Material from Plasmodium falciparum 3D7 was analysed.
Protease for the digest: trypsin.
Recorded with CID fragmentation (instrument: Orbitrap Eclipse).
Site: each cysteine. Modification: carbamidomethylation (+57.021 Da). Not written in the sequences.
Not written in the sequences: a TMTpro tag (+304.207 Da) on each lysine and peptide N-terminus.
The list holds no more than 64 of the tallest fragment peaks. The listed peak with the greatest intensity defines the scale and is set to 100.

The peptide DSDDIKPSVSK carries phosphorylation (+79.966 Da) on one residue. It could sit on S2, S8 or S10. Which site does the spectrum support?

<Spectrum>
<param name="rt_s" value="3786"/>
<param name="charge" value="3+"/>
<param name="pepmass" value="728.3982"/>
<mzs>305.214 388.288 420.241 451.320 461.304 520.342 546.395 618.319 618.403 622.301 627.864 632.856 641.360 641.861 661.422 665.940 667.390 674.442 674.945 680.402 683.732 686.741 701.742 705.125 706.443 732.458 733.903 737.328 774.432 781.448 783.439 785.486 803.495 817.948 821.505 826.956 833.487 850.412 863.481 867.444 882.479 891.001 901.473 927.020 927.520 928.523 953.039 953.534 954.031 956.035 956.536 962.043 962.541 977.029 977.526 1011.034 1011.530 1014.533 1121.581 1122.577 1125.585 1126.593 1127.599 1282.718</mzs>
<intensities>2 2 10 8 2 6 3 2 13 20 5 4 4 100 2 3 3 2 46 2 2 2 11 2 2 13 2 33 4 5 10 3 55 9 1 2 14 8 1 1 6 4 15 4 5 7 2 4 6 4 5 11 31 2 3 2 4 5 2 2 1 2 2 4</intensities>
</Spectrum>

Answer: S10 (DSDDIKPSVS[Phospho]K). The signal assigned to y2 at 618.319, b8(2+) at 733.903 and b9(2+) at 783.439 is compatible with S10 and not with S8. Compatible with b3 at 622.301, b6(2+) at 641.861 and b4 at 737.328: S10. Not compatible: S2.

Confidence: 99%
Peak identities:
- y1 +K, 451.320
- y2 +S[Phospho], 618.319
- y5 +PSV, 901.473
- y6(2+) +K, 667.390
- y8(2+) +DI, 781.448
- y10(2+) +SD, 882.479
- b1 +D, 420.241
- b3 +SD, 622.301
- b4 +D, 737.328
- b5 +I, 850.412
- b6 +K, 1282.718
- b6(2+), 641.861
- b8(2+) +PS, 733.903
- b9(2+) +V, 783.439
- y2-H3PO4, 520.342
- y4-H3PO4, 706.443
- y5-H3PO4, 803.495
- y6-H3PO4(2+), 618.403
- y7-H3PO4(2+), 674.945
- y8-H3PO4(2+), 732.458
- y10-H3PO4(2+), 833.487
- b6-H2O(2+), 632.856
- b9-H2O(2+), 774.432
- b10-H3PO4(2+), 817.948
- internal IK, 546.395
- internal DIK, 661.422
- cleaved tag, 305.214